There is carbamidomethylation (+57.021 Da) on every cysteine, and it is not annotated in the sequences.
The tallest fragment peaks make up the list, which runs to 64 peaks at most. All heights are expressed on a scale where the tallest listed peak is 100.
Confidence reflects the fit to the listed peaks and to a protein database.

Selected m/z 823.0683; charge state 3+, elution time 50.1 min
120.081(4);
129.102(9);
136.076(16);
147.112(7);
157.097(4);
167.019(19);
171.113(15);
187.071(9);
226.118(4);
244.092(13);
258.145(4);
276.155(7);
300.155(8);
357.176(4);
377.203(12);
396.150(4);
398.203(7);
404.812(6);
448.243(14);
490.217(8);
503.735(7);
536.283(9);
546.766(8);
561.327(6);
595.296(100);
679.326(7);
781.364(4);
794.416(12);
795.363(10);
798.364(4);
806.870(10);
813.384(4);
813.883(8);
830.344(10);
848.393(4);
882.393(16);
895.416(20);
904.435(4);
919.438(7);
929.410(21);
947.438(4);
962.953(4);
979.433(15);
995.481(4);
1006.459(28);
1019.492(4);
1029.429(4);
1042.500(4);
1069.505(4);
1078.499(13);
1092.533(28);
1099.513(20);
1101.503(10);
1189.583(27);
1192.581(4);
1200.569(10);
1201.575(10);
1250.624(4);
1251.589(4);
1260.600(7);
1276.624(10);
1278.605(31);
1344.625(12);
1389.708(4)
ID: VDYDRAQMVLSPPLSGSDTYPR (90%)
Molecular formula: C107H167N29O36S | Calculated mass: 2466.1849 Da | Mass error: -0.8 ppm | Explained intensity: 46% | Cleavages seen: 10 of 21 | From protein: Serine/threonine-protein kinase PAK 5 (PAK5, Q9P286) | Position in protein: 331-352
Peak identities: 136.076 -> imm Y, 258.145 -> internal LSG, 490.217 -> b8++, 536.283 -> y4+, 546.766 -> y10++, 595.296 -> y11++, 679.326 -> b12-H2O++, 795.363 -> y7+, 848.393 -> b7+, 882.393 -> y8+, 979.433 -> b8+, 995.481 -> y9+, 1078.499 -> b9+, 1092.533 -> y10+, 1189.583 -> y11+, 1250.624 -> a11+, 1260.600 -> b11-H2O+, 1276.624 -> y12+, 1278.605 -> b11+, 1389.708 -> y13+

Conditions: The sample was prepared from Homo sapiens. The proteins had been digested by trypsin. Peptide fragmentation: HCD.